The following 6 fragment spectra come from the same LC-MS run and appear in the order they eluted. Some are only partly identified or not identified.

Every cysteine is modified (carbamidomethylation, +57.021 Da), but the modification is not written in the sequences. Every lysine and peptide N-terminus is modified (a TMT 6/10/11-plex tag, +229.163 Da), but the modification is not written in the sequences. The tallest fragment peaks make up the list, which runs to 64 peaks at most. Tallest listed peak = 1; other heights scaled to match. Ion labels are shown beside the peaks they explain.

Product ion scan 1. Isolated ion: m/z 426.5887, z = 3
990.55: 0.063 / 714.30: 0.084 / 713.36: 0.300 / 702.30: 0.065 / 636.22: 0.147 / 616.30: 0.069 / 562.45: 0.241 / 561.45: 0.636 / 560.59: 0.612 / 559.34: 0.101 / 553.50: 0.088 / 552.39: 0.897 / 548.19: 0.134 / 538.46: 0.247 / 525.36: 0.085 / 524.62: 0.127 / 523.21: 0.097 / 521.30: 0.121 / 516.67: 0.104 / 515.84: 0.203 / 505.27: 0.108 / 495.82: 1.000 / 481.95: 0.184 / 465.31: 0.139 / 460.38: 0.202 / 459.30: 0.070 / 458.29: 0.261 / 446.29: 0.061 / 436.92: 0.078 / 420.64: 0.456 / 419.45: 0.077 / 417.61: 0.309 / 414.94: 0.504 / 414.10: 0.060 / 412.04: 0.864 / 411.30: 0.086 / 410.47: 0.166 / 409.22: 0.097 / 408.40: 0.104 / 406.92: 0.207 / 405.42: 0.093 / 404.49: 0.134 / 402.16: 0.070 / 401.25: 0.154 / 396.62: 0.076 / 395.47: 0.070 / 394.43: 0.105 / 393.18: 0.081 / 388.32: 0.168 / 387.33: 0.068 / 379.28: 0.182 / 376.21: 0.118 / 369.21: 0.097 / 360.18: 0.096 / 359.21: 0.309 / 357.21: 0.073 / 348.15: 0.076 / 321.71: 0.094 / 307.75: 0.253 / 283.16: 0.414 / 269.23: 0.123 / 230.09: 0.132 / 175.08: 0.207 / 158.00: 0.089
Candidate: not identified

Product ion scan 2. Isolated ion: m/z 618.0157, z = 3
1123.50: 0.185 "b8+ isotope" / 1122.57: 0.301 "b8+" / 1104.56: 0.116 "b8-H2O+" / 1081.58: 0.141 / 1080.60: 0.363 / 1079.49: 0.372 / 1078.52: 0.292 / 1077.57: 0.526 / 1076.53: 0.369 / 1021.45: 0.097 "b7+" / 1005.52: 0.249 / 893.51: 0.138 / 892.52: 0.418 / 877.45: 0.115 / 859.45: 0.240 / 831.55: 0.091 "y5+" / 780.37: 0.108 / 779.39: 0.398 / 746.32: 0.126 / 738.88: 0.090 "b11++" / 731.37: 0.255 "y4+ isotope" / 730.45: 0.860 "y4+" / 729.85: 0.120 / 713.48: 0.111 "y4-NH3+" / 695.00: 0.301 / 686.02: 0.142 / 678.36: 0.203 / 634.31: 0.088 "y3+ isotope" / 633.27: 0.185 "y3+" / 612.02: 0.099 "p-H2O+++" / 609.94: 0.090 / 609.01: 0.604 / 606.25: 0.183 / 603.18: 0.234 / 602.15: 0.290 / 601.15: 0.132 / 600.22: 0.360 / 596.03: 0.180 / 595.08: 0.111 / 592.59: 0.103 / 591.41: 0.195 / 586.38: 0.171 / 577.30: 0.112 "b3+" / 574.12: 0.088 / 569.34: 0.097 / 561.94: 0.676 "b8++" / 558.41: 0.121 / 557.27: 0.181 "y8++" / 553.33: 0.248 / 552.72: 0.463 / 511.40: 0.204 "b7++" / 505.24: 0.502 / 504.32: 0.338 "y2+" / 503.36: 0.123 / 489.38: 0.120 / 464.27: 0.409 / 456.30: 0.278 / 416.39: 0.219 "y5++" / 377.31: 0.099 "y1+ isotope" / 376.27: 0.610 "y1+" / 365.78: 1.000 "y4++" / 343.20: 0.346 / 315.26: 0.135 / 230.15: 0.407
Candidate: SYPYPALTPEQK (uncertain, 60%); PHP(+15.99)YPALTPEQK (outside chance, 15%)
The fragments do not clearly separate these candidates.

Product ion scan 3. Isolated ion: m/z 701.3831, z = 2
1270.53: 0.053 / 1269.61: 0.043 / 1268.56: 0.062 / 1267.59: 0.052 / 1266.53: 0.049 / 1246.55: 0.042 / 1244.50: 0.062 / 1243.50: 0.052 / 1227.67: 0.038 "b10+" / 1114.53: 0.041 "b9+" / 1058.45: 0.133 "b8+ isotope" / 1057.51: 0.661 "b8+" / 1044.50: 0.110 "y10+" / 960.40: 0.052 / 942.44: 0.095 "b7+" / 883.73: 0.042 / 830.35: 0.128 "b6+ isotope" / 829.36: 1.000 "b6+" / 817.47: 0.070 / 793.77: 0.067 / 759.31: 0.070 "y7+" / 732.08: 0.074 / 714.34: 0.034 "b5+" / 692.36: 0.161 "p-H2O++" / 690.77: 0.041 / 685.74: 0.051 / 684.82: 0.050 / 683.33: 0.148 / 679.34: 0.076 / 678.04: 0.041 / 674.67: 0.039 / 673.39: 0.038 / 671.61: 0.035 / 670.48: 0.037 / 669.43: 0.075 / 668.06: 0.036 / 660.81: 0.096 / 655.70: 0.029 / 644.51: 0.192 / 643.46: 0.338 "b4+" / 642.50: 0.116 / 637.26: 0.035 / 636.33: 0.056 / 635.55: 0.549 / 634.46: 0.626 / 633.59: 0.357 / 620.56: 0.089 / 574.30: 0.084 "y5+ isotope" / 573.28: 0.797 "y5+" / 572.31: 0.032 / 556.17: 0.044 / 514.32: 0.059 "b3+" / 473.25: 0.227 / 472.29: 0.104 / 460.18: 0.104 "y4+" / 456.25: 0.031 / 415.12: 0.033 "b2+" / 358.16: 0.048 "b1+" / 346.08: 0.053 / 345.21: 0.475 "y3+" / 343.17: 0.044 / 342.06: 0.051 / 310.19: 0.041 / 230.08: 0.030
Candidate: QGVEADIN(+0.98)GLR (secure, 99%)
Molecular formula: C56[13C]4H101N16[15N]O21
Species: Mus musculus

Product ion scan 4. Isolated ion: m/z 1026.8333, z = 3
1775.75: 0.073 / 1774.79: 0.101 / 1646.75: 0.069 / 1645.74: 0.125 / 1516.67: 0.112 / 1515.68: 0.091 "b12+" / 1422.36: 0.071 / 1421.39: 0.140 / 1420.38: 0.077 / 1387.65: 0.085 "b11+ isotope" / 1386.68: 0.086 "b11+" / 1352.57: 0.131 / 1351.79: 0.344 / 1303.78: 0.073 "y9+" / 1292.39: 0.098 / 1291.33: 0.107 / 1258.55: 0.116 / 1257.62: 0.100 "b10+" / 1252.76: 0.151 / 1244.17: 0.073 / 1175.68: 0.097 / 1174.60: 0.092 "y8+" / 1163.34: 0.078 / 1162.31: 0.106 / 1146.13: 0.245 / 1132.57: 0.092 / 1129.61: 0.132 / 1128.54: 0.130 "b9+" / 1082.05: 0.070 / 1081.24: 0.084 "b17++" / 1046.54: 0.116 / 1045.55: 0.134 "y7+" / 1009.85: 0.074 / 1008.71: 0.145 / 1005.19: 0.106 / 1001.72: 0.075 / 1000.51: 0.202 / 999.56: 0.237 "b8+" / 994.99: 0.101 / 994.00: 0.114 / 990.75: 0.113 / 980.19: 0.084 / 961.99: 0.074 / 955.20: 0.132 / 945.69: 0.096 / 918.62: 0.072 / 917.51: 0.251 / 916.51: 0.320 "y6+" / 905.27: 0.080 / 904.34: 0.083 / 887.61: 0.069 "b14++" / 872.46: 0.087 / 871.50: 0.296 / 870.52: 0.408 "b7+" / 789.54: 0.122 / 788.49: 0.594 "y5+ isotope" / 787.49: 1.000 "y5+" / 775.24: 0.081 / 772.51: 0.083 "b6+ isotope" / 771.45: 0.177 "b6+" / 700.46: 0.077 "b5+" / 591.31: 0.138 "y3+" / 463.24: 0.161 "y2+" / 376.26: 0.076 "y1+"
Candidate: ALSQAAVEEEEEEEEEEEPVQSK as its M+2 isotope (probable, 95%); ALSQ(+0.98)AAVEEEEEEEEEEEPVQSK as its M+1 isotope (outside chance, 5%)
The 1 Da shift has two readings: isotope or deamidation.
Molecular formula: C123[13C]8H208N28[15N]2O54
Species: Mus musculus

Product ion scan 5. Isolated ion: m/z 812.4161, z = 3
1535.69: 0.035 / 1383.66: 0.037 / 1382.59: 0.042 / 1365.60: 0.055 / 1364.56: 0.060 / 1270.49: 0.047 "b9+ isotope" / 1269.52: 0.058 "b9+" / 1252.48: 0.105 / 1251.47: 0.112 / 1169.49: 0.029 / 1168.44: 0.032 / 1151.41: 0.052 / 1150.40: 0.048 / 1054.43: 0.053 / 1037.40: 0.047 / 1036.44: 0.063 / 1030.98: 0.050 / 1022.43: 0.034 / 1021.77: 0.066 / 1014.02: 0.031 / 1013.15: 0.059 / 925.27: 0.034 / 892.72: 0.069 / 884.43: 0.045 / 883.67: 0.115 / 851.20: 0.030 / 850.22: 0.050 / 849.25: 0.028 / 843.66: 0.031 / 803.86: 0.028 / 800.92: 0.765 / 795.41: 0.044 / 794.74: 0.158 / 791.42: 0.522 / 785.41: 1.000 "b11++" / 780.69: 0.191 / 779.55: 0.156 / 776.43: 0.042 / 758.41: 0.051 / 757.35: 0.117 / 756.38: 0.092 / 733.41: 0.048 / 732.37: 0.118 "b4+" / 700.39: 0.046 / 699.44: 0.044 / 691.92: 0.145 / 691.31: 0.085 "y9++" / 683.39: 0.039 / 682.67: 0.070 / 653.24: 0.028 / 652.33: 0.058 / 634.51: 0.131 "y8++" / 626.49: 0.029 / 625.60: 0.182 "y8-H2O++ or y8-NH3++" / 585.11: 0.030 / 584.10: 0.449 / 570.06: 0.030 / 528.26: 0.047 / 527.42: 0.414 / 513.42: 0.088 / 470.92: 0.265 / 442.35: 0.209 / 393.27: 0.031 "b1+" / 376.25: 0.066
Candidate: YPIEH(+15.99)GIITNWDDMEK (outside chance, 25%); YP(+15.99)IEHGIITNWDDMEK (outside chance, 10%)
Same sequence; the site is what is uncertain.

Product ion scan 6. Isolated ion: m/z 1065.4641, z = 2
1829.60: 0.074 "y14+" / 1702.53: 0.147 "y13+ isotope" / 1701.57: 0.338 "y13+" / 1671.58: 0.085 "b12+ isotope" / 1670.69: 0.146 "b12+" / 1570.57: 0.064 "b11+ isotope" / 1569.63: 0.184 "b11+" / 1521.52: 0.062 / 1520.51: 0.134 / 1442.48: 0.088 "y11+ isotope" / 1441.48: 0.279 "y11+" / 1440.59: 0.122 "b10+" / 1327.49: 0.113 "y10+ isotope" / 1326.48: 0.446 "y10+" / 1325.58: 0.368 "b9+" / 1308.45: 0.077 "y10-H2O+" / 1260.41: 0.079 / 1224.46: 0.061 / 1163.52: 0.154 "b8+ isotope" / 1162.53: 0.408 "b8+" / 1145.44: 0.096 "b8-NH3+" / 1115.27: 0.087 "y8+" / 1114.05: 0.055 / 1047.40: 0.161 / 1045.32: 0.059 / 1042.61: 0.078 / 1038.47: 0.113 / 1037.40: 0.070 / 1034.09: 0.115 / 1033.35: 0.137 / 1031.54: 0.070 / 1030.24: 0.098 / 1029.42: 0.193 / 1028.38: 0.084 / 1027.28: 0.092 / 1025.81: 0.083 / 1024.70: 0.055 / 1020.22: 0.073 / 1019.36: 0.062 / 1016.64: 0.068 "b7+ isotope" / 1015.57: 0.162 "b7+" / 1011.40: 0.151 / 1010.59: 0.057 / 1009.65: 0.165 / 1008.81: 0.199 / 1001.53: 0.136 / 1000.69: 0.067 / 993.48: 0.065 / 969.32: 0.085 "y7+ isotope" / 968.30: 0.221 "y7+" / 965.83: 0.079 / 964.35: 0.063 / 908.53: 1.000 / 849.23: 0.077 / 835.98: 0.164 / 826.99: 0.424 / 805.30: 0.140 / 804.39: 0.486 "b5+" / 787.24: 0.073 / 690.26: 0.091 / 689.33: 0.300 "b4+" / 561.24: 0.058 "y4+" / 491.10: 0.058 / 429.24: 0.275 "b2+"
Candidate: AQPYDPNFYDETYDY (secure, 99%)
Molecular formula: C96[13C]4H129N18[15N]O33
Species: Mus musculus

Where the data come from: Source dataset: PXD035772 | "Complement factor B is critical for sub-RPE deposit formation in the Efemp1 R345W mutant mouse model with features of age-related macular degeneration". The sample comes from Mus musculus. The digest was prepared with trypsin. Data were collected with CID fragmentation on Orbitrap Fusion Lumos. Fragment m/z values are accurate only to about 0.5.